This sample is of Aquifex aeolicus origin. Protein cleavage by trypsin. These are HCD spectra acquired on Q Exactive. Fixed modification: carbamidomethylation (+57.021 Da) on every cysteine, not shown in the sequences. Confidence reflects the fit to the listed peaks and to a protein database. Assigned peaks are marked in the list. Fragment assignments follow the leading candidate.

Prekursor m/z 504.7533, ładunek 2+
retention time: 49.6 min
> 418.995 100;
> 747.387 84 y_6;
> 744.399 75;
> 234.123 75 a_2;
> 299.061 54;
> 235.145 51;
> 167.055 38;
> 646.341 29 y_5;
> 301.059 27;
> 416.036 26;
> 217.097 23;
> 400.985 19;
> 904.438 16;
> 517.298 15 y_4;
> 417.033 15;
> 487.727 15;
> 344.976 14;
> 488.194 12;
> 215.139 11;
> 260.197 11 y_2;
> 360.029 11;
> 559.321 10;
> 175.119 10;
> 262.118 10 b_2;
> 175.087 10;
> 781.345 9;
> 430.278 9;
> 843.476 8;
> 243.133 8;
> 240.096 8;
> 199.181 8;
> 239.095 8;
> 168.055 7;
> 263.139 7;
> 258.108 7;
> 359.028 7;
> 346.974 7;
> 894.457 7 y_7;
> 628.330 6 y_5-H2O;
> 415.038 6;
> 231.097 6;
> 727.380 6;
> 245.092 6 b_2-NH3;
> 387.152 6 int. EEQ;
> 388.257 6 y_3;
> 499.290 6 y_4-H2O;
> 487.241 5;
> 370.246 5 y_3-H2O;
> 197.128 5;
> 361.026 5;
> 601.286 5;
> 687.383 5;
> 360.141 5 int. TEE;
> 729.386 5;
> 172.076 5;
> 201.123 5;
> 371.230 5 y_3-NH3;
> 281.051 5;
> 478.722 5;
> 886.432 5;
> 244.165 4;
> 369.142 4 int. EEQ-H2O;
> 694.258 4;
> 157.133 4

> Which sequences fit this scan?
NFTEEQIK
Probability: 99%

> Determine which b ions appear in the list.
b2.

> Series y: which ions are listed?
y2, y3, y4, y5, y6 and y7.

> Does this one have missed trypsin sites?
No.

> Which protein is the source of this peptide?
Molybdopterin-synthase adenylyltransferase (moeB, O67348), residues 3 to 10.